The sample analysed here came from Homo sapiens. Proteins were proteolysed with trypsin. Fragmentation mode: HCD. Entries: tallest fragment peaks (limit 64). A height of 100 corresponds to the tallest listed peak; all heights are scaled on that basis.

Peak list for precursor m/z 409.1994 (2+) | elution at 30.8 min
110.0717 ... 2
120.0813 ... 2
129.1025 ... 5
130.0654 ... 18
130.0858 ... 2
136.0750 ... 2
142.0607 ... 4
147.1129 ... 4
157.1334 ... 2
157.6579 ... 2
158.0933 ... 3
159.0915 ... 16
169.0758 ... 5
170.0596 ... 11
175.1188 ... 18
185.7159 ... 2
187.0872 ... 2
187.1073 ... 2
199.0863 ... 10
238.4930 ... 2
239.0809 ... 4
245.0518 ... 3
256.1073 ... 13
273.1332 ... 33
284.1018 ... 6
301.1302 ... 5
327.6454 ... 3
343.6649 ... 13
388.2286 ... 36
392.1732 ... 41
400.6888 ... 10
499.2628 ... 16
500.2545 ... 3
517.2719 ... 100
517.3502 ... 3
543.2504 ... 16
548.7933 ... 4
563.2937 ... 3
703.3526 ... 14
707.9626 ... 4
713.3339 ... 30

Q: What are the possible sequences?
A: NWQ(+0.98)NVR
Confidence: very likely
Next best: none close

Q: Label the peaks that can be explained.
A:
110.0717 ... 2 unknown
120.0813 ... 2 unknown
129.1025 ... 5 unknown
130.0654 ... 18 unknown
130.0858 ... 2 unknown
136.0750 ... 2 unknown
142.0607 ... 4 unknown
147.1129 ... 4 unknown
157.1334 ... 2 unknown
157.6579 ... 2 unknown
158.0933 ... 3 y1-NH3
159.0915 ... 16 immonium W
169.0758 ... 5 unknown
170.0596 ... 11 unknown
175.1188 ... 18 y1
185.7159 ... 2 unknown
187.0872 ... 2 unknown
187.1073 ... 2 unknown
199.0863 ... 10 unknown
238.4930 ... 2 unknown
239.0809 ... 4 unknown
245.0518 ... 3 unknown
256.1073 ... 13 unknown
273.1332 ... 33 a2
284.1018 ... 6 b2-NH3
301.1302 ... 5 b2
327.6454 ... 3 unknown
343.6649 ... 13 y5-NH3++
388.2286 ... 36 y3
392.1732 ... 41 unknown
400.6888 ... 10 prec-NH3++
499.2628 ... 16 y4-H2O
500.2545 ... 3 unknown
517.2719 ... 100 y4
517.3502 ... 3 unknown
543.2504 ... 16 unknown
548.7933 ... 4 unknown
563.2937 ... 3 unknown
703.3526 ... 14 y5
707.9626 ... 4 unknown
713.3339 ... 30 unknown

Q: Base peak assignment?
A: The peak at m/z 517.2719 is the ion y4, which here means the last 4 residues (QNVR), charge 1+.

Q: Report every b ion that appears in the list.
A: b2.